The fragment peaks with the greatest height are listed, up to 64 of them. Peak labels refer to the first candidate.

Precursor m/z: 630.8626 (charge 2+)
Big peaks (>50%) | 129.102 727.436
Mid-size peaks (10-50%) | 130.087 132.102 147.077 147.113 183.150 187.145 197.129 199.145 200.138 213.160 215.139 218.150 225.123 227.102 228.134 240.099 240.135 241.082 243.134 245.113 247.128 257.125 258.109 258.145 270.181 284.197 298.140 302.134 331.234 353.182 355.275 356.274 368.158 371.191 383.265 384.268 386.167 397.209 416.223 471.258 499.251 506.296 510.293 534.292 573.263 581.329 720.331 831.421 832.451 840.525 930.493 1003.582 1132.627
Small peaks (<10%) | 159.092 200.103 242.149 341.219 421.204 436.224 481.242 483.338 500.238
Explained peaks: 147.113 y1 | 218.150 y2 | 331.234 y3 | 727.436 y7 | 840.525 y8 | 1003.582 y9 | 1132.627 y10 | 258.145 b2 | 421.204 b3 | 534.292 b4 | 831.421 b7 | 930.493 b8 | 129.102 y1-18 | 130.087 y1-17 | 200.138 y2-18 | 240.135 b2-18 | 506.296 a4 | 284.197 internal AVL | 298.140 internal PEA | 397.209 internal PEAV | 510.293 internal PEAVL | 581.329 internal PEAVLA
Rank 1: KEYIPEAVLAK
Chance of being right: 0.99
Mods: none
Chemical formula: C59H97N13O17
Protein: Isoleucine--tRNA ligase, cytoplasmic (ILS1, P09436)
Residues: 785-795
Organism: Saccharomyces cerevisiae
Termini: one end was not made by the enzyme

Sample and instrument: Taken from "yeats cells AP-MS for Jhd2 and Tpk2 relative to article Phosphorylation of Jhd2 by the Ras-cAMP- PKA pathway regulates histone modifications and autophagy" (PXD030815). The sample was prepared from Saccharomyces cerevisiae. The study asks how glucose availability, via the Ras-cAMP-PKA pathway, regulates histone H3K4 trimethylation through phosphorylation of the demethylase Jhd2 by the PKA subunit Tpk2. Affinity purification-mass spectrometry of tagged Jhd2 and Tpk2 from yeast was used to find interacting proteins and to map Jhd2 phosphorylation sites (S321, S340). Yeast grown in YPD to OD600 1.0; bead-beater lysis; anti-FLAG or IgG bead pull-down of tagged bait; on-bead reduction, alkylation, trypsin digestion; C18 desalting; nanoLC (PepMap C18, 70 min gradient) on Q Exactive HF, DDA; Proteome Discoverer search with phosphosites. The sample: material: affinity-purified protein complexes from cell lysate; medium: YPD rich medium; time: grown to OD600 1.0; extract: anti-FLAG or IgG bead affinity purification, on-bead trypsin digest. Protease: trypsin. For these measurements the instrument was Q Exactive HF and fragmentation was done by HCD.